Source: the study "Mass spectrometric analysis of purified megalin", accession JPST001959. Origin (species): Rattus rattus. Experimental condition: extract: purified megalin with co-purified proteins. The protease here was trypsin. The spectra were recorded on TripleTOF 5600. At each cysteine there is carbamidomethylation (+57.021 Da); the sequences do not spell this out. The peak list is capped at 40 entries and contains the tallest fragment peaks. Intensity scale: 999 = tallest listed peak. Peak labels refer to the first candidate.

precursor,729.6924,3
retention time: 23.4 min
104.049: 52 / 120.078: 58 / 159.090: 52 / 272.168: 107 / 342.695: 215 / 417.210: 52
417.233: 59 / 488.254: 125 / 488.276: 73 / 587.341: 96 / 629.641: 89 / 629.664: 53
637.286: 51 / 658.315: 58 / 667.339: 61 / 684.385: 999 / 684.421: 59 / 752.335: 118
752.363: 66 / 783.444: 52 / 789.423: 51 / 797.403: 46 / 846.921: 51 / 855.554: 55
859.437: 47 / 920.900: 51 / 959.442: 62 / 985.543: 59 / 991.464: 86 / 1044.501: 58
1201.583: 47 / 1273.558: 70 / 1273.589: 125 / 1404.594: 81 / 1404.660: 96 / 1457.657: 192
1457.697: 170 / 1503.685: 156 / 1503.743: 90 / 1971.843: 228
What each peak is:
- y5, 488.25
- y7 +PV, 684.39
- y7²⁺, 342.70
- y8 +V, 783.44
- y10 +AM, 985.54
- y12 +SE, 1201.58
- b12, 1273.56
- b12²⁺, 637.29
- b13 +M, 1404.59
- b14 +V, 1503.69
- b14²⁺, 752.34
- immonium F, 120.08
First choice: GFSLELSDHSEAMVPVAGQGR
Assignment confidence: 90%
Alternatives: none close
Calculated monoisotopic mass: 2186.0426 Da
Error: +5.8 ppm
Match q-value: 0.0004
Precursor neutral mass: 2186.055 Da
Order not fixed by the main ion series: G1-H9, S10-E11, P15-V16, A17-R21